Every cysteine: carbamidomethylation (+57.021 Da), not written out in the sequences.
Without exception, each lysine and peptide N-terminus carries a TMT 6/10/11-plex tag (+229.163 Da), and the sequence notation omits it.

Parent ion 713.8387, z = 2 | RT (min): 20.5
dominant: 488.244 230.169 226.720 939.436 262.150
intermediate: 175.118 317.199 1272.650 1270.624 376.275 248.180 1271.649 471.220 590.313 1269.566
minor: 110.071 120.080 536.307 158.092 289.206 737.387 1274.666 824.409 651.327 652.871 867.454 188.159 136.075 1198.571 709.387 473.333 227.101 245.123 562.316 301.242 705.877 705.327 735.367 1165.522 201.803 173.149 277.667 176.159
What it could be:
- SWSFSDPESR, almost certain
PTMs: only the fixed ones
Explained intensity: 64%
Measured neutral mass: 1425.663 Da
Residues whose order the peaks leave open: W2-S3, P7-E8
What each peak is: 120.08 is F immonium | 158.09 is y1-NH3 | 175.12 is y1 | 227.10 is int. PE | 230.17 is cleaved tag | 245.12 is y2-NH3 | 262.15 is y2 | 289.21 is a1 | 317.20 is b1 | 471.22 is y4-NH3 | 488.24 is y4 | 562.32 is a3 | 590.31 is b3 | 705.33 is prec-NH3^2 | 709.39 is a4 | 737.39 is b4 | 824.41 is b5 | 939.44 is b6 | 1165.52 is b8

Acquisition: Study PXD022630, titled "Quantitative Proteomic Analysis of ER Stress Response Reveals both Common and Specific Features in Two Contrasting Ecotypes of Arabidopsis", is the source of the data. The biological material was derived from Arabidopsis thaliana. Whole 9-day-old seedlings treated 12 h with 5 µg/mL tunicamycin or untreated; urea lysis, TCA precipitation, trypsin digestion, TMT labelling, high-pH reverse-phase fractionation, nanoLC-MS/MS on Q Exactive Plus. Sample conditions: material: whole seedlings. Cleaved with trypsin. Spectra were acquired by HCD fragmentation.